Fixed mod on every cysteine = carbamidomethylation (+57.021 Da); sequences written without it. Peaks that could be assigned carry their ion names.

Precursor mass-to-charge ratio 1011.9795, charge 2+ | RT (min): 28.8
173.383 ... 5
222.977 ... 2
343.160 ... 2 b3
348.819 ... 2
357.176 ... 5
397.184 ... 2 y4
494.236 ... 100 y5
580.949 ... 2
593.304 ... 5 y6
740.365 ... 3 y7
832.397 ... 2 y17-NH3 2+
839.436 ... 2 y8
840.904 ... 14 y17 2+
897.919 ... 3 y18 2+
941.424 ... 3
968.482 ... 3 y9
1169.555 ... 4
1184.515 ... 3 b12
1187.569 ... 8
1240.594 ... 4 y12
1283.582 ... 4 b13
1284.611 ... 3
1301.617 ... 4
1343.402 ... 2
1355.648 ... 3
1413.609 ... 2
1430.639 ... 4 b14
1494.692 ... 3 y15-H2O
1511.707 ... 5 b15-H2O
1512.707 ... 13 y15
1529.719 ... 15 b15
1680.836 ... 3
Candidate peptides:
#1 VENPAGTNGQSEVFVPPSGH, 99%
Mods: none
Calculated mass: 2021.9443 Da
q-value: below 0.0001
Protein: Phage tail sheath protein (FEAC_28460, A0A0D8FR14)
Protein positions: 323-342
Species: Ferrimicrobium acidiphilum
Measured neutral mass: 2021.944 Da
Specificity: one end was not made by the enzyme
Stretches of unproven order: V1-E2, P4-A5, G6-N8, G9-S11, P17-H20

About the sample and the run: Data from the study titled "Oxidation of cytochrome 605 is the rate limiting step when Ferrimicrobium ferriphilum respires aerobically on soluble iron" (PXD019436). The sample under study is from Ferrimicrobium acidiphilum DSM 19497. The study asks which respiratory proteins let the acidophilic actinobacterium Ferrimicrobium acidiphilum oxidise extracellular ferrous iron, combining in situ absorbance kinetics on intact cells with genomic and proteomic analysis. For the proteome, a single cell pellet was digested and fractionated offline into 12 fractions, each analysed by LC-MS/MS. Digestion protease: trypsin. The measurements used Orbitrap Fusion as the mass spectrometer and HCD for fragmentation.